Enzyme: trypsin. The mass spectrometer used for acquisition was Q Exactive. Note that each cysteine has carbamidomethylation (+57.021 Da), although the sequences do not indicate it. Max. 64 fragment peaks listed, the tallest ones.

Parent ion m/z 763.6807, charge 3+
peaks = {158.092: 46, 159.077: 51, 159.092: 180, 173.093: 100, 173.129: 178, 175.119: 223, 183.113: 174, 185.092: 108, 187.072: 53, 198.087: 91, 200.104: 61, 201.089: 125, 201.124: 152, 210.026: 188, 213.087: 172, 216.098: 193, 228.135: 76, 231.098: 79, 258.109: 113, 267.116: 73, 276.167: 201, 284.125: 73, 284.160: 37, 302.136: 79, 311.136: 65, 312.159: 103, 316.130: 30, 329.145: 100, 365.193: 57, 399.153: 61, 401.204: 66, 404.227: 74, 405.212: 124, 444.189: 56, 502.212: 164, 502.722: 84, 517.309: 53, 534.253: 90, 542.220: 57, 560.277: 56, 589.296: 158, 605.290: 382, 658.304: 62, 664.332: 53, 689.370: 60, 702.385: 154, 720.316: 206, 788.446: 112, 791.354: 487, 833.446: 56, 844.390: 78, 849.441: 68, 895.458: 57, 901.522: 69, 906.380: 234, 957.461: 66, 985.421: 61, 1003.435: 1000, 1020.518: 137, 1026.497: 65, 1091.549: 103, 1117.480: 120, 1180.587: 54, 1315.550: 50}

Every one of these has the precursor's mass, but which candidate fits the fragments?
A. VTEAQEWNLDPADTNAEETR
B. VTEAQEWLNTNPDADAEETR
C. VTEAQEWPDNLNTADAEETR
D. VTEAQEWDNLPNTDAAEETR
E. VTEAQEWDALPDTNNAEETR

VTEAQEWLNTNPDADAEETR, listed as B.

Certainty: confident
Ion assignments: [(158.09, "y1-NH3"), (159.08, "DA-CO internal"), (159.09, "imm(W)"), (173.09, "EA-CO internal"), (173.13, "a2"), (175.12, "y1"), (183.11, "b2-H2O"), (185.09, "PD-CO internal"), (187.07, "DA internal"), (198.09, "NT-H2O internal"), (200.10, "AQ internal"), (201.09, "EA internal"), (201.12, "b2"), (213.09, "PD internal"), (216.10, "NT internal"), (228.14, "LN internal"), (231.10, "TE internal"), (258.11, "QE internal"), (276.17, "y2"), (284.13, "PDA internal"), (302.14, "TEA internal"), (311.14, "EAQ-H2O internal"), (312.16, "b3-H2O"), (316.13, "EW internal"), (329.15, "EAQ internal"), (399.15, "PDAD internal"), (401.20, "b4"), (405.21, "y3"), (444.19, "QEW internal"), (534.25, "y4"), (605.29, "y5"), (658.30, "b6"), (720.32, "y6"), (791.35, "y7"), (844.39, "b7"), (906.38, "y8"), (957.46, "b8"), (985.42, "y9-H2O"), (1003.44, "y9"), (1117.48, "y10"), (1315.55, "y12-NH3")]